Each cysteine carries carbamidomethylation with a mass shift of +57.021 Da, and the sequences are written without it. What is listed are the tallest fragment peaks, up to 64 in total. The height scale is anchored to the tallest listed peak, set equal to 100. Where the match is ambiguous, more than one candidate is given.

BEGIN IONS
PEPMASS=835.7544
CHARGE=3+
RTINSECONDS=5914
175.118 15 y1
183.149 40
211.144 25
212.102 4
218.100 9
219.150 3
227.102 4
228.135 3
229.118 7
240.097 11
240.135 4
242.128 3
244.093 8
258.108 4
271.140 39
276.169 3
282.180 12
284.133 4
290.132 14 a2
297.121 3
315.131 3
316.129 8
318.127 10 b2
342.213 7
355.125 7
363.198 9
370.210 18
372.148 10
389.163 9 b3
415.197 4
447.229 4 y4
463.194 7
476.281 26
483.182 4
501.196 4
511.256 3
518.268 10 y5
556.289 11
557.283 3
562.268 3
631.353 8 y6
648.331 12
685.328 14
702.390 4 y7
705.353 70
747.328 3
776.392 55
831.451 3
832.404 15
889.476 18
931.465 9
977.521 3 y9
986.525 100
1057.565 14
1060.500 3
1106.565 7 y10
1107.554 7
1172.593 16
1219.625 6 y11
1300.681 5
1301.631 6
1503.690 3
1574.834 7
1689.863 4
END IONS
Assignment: WMAASLGVDPEKIEFQAIASANR via the M+1 peak
Reliability: low, 45%
Alternative assignments: WMAASLGVDPEKIEFQ[+0.9840]AIASANR (very low, 5%); another sequence or form (low, 50%)
Observed mass: 2504.241 Da (M+1 peak)

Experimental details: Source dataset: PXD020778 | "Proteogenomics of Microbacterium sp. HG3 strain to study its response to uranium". The sample was sourced from Microbacterium sp. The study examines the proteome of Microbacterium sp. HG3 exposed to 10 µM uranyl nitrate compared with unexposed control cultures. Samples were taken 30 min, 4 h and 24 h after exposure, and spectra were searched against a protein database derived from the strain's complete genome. Experimental condition: strain: HG3. Proteins were proteolysed with trypsin. Spectra were acquired on Q Exactive HF.